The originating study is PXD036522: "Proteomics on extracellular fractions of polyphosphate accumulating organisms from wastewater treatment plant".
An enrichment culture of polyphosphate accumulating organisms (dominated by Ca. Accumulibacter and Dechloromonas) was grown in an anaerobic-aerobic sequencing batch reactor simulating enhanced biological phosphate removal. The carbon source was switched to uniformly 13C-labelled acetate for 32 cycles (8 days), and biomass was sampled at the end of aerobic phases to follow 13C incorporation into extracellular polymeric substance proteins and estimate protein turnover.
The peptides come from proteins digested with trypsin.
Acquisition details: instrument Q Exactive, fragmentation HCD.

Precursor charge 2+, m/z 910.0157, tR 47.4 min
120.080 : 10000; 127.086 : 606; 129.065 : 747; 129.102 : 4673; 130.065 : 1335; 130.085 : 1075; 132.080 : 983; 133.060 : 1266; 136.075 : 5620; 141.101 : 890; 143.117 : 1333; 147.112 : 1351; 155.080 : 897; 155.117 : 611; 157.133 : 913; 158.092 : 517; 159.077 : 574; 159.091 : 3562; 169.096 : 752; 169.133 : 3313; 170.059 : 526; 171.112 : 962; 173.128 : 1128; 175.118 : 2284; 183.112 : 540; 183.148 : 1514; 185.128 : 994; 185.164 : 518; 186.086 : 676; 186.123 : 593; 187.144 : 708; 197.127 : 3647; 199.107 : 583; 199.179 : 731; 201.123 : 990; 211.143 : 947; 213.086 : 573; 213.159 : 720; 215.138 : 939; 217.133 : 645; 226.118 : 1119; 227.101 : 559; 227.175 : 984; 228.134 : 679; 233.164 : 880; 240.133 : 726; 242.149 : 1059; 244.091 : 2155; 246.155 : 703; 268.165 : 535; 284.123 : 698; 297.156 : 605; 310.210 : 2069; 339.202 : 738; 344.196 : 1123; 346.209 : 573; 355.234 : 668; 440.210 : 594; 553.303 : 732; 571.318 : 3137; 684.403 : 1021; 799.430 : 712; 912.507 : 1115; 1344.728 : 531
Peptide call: DQPVILQLLDLPQAQK (confidence 90%)
Molecular formula: C82H139N21O25 | Bonds covered: 9 of 15 | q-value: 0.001 | Neutral mass: 1818.017 Da | Residues whose order the peaks leave open: D1-Q2, P3-V4, L6-L8, P12-Q13, A14-Q15
Peak assignments:
y1-H2O: 129.102
y1-NH3: 130.085
y1: 147.112
b2: 244.091
y3: 346.209
b4: 440.210
b5: 553.303
y5: 571.318
y6: 684.403
y7: 799.430
y8: 912.507